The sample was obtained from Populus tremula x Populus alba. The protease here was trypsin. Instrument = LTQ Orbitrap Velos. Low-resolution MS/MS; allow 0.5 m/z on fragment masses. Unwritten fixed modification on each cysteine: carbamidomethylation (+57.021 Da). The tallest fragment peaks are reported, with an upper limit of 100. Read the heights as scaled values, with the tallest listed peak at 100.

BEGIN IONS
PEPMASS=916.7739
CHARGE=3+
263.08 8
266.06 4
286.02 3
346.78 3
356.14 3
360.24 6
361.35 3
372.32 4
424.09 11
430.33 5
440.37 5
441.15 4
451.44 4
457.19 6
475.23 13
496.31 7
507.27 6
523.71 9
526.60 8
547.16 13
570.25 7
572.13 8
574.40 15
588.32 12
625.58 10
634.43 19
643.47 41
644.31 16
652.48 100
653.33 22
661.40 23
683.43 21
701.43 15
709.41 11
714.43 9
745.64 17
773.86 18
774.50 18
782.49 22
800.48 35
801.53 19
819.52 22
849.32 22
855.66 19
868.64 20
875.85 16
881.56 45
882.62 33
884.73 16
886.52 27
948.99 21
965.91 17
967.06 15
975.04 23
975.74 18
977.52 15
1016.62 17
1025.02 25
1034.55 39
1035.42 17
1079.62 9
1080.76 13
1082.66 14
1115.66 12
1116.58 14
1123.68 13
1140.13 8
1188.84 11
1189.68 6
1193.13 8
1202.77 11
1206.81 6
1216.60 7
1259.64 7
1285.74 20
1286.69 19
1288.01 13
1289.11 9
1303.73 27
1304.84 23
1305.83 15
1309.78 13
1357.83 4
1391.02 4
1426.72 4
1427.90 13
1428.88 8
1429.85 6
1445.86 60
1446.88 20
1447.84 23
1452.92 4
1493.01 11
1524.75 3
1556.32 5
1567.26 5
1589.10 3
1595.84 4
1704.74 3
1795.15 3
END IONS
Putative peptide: SGGGSLEIVVSESGWPTAGGTGTSVDNAR (confidence 99%)
Modifications: none | Formula: C114H182N34O45 | Source protein: glucan endo-1,3-beta-D-glucosidase (POPTR_016G057400, A0A2K1XBB2) | Position in protein: 256-284
Identified fragments: 360.24 (y3), 457.19 (y4-H2O), 475.23 (y4), 570.25 (b7-H2O), 574.40 (y5), 588.32 (b7), 643.47 (y14-H2O^2 or y6-H2O), 652.48 (y14^2), 661.40 (y6), 683.43 (b8-H2O), 701.43 (b8), 714.43 (b15-H2O^2), 745.64 (y15^2), 773.86 (y16^2), 782.49 (b9-H2O), 800.48 (b9), 801.53 (b9+i), 819.52 (y8), 881.56 (b10-H2O), 886.52 (b19^2), 975.04 (y20^2), 977.52 (y10), 1034.55 (y11), 1035.42 (y11+i), 1115.66 (b12), 1193.13 (y24-H2O^2), 1206.81 (y13), 1259.64 (b14), 1288.01 (b28^2), 1303.73 (y14), 1304.84 (y14+i), 1445.86 (b15), 1446.88 (b15+i), 1524.75 (b16-H2O)